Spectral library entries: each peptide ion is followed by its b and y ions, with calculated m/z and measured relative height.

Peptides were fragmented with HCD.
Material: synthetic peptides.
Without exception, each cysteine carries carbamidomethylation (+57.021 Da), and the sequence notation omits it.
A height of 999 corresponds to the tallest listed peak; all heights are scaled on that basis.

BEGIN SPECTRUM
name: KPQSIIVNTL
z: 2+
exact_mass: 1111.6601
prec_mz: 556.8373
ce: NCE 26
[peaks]
132.102 / 130 <y1> | 226.155 / 40 <b2> | 233.150 / 559 <y2> |
334.211 / 30 <b6 2+> | 347.193 / 120 <y3> | 354.214 / 50 <b3> |
383.745 / 70 <b7 2+> | 440.766 / 120 <b8 2+> | 446.261 / 40 <y4> |
491.290 / 460 <b9 2+> | 554.330 / 220 <b5> | 559.345 / 20 <y5> |
667.414 / 809 <b6> | 766.482 / 999 <b7> | 880.525 / 769 <b8> |
981.573 / 180 <b9>
END SPECTRUM

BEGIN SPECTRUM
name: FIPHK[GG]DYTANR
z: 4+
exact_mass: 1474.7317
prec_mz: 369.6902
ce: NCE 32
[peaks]
175.119 / 440 <y1> | 261.160 / 70 <b2> | 289.162 / 519 <y2> |
360.199 / 999 <y3> | 461.247 / 440 <y4> | 559.771 / 70 <y8 2+> |
608.297 / 50 <y9 2+> | 624.310 / 200 <y5> | 739.337 / 200 <y6> |
981.475 / 50 <y7>
END SPECTRUM

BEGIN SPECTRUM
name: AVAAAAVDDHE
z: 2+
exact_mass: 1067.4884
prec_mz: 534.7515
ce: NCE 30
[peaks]
171.113 / 689 <b2> | 242.150 / 649 <b3> | 285.119 / 200 <y2> |
313.187 / 270 <b4> | 378.662 / 40 <y7 2+> | 384.224 / 170 <b5> |
400.146 / 160 <y3> | 449.699 / 30 <y9 2+> | 455.261 / 80 <b6> |
515.173 / 280 <y4> | 614.242 / 380 <y5> | 685.279 / 579 <y6> |
756.316 / 809 <y7> | 827.353 / 519 <y8> | 898.390 / 999 <y9>
END SPECTRUM

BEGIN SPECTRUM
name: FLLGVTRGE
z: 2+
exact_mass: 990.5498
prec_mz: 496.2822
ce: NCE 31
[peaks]
148.060 / 10 <y1> | 261.160 / 490 <b2> | 361.183 / 20 <y3> |
366.206 / 60 <y7 2+> | 374.244 / 20 <b3> | 431.265 / 20 <b4> |
462.231 / 150 <y4> | 561.299 / 100 <y5> | 618.321 / 739 <y6> |
731.405 / 999 <y7> | 844.489 / 60 <y8>
END SPECTRUM

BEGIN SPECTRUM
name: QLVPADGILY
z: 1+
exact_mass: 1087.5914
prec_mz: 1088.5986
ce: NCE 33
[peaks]
182.081 / 20 <y1> | 242.150 / 859 <b2> | 295.165 / 210 <y2> |
341.218 / 939 <b3> | 438.271 / 40 <b4> | 465.271 / 20 <y4> |
509.308 / 30 <b5> | 580.298 / 20 <y5> | 624.335 / 20 <b6> |
651.335 / 20 <y6> | 681.357 / 110 <b7> | 748.388 / 999 <y7> |
794.441 / 90 <b8> | 847.456 / 80 <y8> | 907.525 / 30 <b9>
END SPECTRUM

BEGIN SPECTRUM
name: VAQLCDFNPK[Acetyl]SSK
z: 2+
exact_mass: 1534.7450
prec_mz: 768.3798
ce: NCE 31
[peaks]
147.113 / 50 <y1> | 171.113 / 230 <b2> | 234.145 / 100 <y2> |
299.171 / 739 <b3> | 321.177 / 220 <y3> | 412.255 / 100 <b4> |
491.282 / 50 <y4> | 562.756 / 60 <y9 2+> | 572.286 / 20 <b5> |
588.335 / 969 <y5> | 619.298 / 30 <y10 2+> | 683.327 / 30 <y11 2+> |
687.313 / 10 <b6> | 702.378 / 290 <y6> | 849.446 / 330 <y7> |
948.424 / 20 <b8> | 964.473 / 470 <y8> | 1124.504 / 999 <y9> |
1237.588 / 569 <y10> | 1365.647 / 30 <y11> | 1436.684 / 10 <y12>
END SPECTRUM

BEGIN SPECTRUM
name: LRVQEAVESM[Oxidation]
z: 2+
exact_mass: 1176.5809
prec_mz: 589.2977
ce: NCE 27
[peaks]
166.053 / 500 <y1> | 253.085 / 769 <y2> | 270.192 / 20 <b2> |
349.203 / 40 <b6 2+> | 369.261 / 10 <b3> | 382.128 / 130 <y3> |
398.737 / 30 <b7 2+> | 481.196 / 50 <y4> | 497.319 / 80 <b4> |
506.775 / 20 <b9 2+> | 552.233 / 20 <y5> | 626.362 / 120 <b5> |
681.276 / 10 <y6> | 697.399 / 240 <b6> | 796.468 / 779 <b7> |
925.510 / 999 <b8> | 1012.542 / 330 <b9>
END SPECTRUM